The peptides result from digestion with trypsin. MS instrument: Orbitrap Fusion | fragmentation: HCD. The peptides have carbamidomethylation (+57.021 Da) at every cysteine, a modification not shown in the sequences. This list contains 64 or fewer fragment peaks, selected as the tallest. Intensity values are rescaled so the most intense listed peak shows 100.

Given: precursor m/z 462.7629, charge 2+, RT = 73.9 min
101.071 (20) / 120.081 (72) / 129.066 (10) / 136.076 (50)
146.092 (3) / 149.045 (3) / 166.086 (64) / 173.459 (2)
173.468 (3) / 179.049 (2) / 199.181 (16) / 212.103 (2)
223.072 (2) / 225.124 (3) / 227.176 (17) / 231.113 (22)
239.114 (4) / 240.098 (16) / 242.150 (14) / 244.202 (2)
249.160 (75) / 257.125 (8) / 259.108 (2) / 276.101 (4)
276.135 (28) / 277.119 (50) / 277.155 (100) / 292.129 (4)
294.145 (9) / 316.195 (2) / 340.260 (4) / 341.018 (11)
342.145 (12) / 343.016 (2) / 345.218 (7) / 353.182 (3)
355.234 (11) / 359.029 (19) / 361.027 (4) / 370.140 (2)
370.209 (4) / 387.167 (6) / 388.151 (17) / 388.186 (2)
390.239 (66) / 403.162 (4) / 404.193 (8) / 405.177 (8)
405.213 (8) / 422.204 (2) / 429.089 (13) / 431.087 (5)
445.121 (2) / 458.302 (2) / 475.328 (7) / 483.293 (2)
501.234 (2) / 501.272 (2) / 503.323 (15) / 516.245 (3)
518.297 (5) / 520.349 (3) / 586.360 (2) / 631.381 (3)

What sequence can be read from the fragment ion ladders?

The precursor is at m/z 462.7629, its charge is 2+, and its neutral mass is 923.511 Da.

Beginning at water plus a proton (19.018), read the y ions from the C-terminus:
y1 166.086: +147.068 = F
y2 294.145: +128.059 = Q
y3 422.204: +128.059 = Q
Intact peptide (MH+) less the final y ion: 502.31 = residues not identified by this step

b series, reading in from the N-terminus, initial value a proton (1.007):
b2 277.155: +276.148 = a gap, perhaps L/I + Y
b3 390.239: +113.084 = L/I
b4 503.323: +113.084 = L/I
b5 631.381: +128.058 = Q
From the last b ion to the whole peptide (MH+ - H2O): 275.13 = a gap, perhaps F + Q, or K + M(+15.99)

Sequence with mass gaps: [276.148 Da]LLQQF. L stands for leucine or isoleucine, which have the same mass.

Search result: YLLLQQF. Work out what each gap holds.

276.148 = YL (calculated 276.147)
Total: 923.512 Da calculated, 923.511 Da from the precursor.

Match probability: 95%
Labelled peaks:
y1 +F: 166.086
y2 +Q: 294.145
y3 +Q: 422.204
b2 +YL: 277.155
b3 +L: 390.239
b4 +L: 503.323
b5 +Q: 631.381
y2-H2O: 276.135
y2-NH3: 277.119
y3-H2O: 404.193
y3-NH3: 405.177
a2: 249.160
a4: 475.328
int LL-CO: 199.181
int LL: 227.176
int LQ: 242.150
int QQ: 257.125
int LLL: 340.260
int LLQ: 355.234
int LQQ: 370.209
int LLQQ: 483.293
immonium Q: 101.071
immonium F: 120.081
immonium Y: 136.076